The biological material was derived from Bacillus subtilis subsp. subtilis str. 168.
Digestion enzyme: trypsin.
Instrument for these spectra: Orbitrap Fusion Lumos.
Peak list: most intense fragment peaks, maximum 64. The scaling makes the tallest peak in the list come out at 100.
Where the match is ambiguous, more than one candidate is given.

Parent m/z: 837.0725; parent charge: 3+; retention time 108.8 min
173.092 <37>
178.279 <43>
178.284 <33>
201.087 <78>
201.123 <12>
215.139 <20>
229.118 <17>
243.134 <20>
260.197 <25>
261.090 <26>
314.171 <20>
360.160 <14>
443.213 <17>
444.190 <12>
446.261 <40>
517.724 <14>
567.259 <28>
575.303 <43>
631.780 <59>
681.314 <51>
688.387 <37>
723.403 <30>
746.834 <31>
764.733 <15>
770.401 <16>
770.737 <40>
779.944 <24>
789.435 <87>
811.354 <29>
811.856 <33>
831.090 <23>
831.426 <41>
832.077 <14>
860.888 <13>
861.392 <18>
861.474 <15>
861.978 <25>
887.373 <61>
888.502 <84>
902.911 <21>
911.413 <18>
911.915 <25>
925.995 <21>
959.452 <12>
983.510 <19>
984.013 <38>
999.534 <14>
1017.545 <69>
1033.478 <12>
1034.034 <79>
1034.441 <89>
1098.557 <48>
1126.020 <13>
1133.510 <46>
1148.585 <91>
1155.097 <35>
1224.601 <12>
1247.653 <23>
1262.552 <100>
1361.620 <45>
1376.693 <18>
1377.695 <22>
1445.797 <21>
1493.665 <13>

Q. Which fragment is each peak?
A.
201.123 → internal-VT
215.139 → internal-TL
229.118 → internal-LD
243.134 → internal-EL
260.197 → y2
261.090 → internal-ME
360.160 → internal-EVM
444.190 → b7 2+
446.261 → y4
517.724 → b8 2+
567.259 → b9 2+
575.303 → y5
631.780 → b10 2+
681.314 → b11 2+
688.387 → y6
746.834 → b12 2+
789.435 → y7
811.354 → b13 2+
811.856 → b13 2+ isotope
860.888 → b14 2+
861.392 → b14 2+ isotope
887.373 → b7
888.502 → y8
911.413 → b15 2+
911.915 → b15 2+ isotope
999.534 → y9-H2O
1017.545 → y9
1034.441 → b8
1133.510 → b9
1148.585 → y10
1247.653 → y11
1262.552 → b10
1361.620 → b11
1376.693 → y12
1377.695 → y12 isotope

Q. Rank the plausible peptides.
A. RELDEDEFVEVMEVTLEDALK
ID confidence: 0.99

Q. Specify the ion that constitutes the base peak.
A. You are looking at b10 at m/z 1262.552, which corresponds to the first 10 residues (RELDEDEFVE), charge 1+.

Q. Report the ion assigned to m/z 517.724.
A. Peak at m/z 517.724, assigned b8 2+: the first 8 residues (RELDEDEF), charge 2+.